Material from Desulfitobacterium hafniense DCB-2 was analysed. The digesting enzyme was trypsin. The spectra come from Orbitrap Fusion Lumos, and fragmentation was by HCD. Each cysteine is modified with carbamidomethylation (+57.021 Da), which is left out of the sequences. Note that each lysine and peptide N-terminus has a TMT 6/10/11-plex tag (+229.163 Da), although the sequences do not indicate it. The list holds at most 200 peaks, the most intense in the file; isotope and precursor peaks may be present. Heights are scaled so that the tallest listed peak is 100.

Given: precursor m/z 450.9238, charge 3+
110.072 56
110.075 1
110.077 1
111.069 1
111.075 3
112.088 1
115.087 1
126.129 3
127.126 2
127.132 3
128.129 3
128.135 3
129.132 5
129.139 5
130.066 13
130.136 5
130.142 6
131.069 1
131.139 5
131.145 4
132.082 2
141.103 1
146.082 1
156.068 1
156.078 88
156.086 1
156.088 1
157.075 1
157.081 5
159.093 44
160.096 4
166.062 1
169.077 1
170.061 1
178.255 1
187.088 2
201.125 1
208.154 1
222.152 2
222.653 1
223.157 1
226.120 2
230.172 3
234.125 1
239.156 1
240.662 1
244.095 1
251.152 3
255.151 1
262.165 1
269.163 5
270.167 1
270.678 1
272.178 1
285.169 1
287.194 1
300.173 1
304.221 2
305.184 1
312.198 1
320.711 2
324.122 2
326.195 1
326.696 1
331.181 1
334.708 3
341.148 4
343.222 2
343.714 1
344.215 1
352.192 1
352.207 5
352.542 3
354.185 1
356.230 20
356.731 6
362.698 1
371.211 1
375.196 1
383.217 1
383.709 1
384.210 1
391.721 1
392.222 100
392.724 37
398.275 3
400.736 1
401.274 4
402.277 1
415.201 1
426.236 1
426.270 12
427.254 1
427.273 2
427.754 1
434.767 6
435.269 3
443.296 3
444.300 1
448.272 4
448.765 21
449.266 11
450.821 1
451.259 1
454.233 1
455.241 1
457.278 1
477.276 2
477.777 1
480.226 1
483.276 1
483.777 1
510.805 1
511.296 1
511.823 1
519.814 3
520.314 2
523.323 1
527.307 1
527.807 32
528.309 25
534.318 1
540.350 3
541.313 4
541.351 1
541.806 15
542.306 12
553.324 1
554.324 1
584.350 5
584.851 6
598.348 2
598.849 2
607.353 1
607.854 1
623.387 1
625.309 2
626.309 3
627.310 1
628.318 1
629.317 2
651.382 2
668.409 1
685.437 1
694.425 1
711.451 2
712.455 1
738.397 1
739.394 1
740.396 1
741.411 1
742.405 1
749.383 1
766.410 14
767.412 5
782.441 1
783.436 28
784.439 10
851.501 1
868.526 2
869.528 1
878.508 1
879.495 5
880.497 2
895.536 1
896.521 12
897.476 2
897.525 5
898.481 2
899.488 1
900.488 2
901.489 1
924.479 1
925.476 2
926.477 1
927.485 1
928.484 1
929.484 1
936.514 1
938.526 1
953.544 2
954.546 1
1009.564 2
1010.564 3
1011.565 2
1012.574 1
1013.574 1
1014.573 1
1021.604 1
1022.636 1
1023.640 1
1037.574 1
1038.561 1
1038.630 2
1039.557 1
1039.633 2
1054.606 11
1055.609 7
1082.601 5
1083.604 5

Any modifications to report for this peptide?
No, nothing to report.

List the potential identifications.
GRPQDLWLH - 99%

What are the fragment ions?
110.07 = Imm-H, 112.09 = Imm-R-NH3, 126.13 = reporter ion, 127.13 = reporter ion, 127.13 = reporter ion, 128.13 = reporter ion, 128.14 = reporter ion, 129.13 = reporter ion, 129.14 = reporter ion, 130.14 = reporter ion, 130.14 = reporter ion, 131.14 = reporter ion, 131.15 = reporter ion, 156.08 = y1, 159.09 = Imm-W, 160.10 = Imm-W isotope, 222.15 = b2^2, 222.65 = b2^2 isotope, 226.12 = int. PQ, 230.17 = intact tag, 244.10 = int. QD, 251.15 = y2-H2O, 262.17 = b3-NH3^2, 269.16 = y2, 270.17 = y2 isotope, 270.68 = b3^2, 272.18 = int. LW-CO, 287.19 = b1, 300.17 = int. LW, 326.20 = b4-NH3^2, 326.70 = b4-NH3^2 isotope, 334.71 = b4^2, 341.15 = int. PQD, 383.22 = b5-H2O^2, 383.71 = b5-NH3^2, 384.21 = b5-NH3^2 isotope, 392.22 = b5^2, 392.72 = b5^2 isotope, 415.20 = int. DLW, 426.27 = b2-NH3, 427.27 = b2-NH3 isotope, 443.30 = b2, 444.30 = b2 isotope, 448.77 = b6^2, 449.27 = b6^2 isotope, 454.23 = int. PQDL, 523.32 = b3-NH3, 540.35 = b3, 541.35 = b3 isotope, 541.81 = b7^2, 542.31 = b7^2 isotope, 598.35 = b8^2, 598.85 = b8^2 isotope, 651.38 = b4-NH3, 668.41 = b4, 766.41 = b5-NH3, 767.41 = b5-NH3 isotope, 783.44 = b5, 784.44 = b5 isotope, 868.53 = a6, 869.53 = a6 isotope, 878.51 = b6-H2O, 879.50 = b6-NH3, 880.50 = b6-NH3 isotope, 896.52 = b6, 897.53 = b6 isotope, 1054.61 = a7, 1055.61 = a7 isotope, 1082.60 = b7, 1083.60 = b7 isotope

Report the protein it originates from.
Rqc2 homolog RqcH (rqcH, B8FSE3), residues 550 to 558.

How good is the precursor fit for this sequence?
The m/z should be 450.9208 in theory, so the error is +6.6 ppm.

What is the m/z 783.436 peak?
The signal at m/z 783.436 is annotated b5: the first 5 residues (GRPQD), charge 1+.

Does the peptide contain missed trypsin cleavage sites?
Zero.